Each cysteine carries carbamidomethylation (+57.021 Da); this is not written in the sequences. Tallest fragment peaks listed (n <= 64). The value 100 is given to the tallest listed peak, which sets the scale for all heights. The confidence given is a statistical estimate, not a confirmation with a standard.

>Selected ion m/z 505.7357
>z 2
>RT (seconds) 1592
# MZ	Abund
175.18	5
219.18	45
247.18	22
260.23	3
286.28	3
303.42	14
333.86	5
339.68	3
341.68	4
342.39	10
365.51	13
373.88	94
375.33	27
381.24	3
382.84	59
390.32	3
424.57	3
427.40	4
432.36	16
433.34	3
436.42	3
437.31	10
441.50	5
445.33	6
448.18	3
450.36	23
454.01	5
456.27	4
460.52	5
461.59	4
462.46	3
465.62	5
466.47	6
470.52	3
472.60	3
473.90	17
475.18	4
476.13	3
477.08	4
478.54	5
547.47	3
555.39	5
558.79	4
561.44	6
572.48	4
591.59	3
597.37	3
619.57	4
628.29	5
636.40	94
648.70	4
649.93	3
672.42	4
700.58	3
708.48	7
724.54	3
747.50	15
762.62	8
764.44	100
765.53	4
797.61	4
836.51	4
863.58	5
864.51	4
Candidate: FVQWM[Oxidation]QR
Chance of being right: 99%
Mods: oxidation on M5
Share of listed intensity explained: 59%
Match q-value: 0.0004
Peptide ends: one end was not made by the enzyme
Stretches of unproven order: none
Explained peaks:
  175.18 y1
  303.42 y2
  450.36 y3
  636.40 y4
  764.44 y5
  382.84 y5²⁺
  863.58 y6
  247.18 b2
  375.33 b3
  561.44 b4
  708.48 b5
  836.51 b6
  286.28 y2-NH3
  747.50 y5-NH3
  219.18 a2
  432.36 y3-H2O or y6²⁺
  765.53 y5 iso1

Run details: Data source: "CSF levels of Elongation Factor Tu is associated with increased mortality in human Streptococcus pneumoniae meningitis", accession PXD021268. The sample was sourced from Homo sapiens. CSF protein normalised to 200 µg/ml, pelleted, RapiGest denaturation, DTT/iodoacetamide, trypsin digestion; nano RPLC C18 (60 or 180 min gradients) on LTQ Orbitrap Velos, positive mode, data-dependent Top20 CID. The sample: material: cerebrospinal fluid; clinical group: pneumococcal meningitis; time: hospital admission, before antibiotics. Protein digestion was performed with trypsin. Precursors were fragmented using CID. The fragment scans are low resolution (about ±0.5 m/z).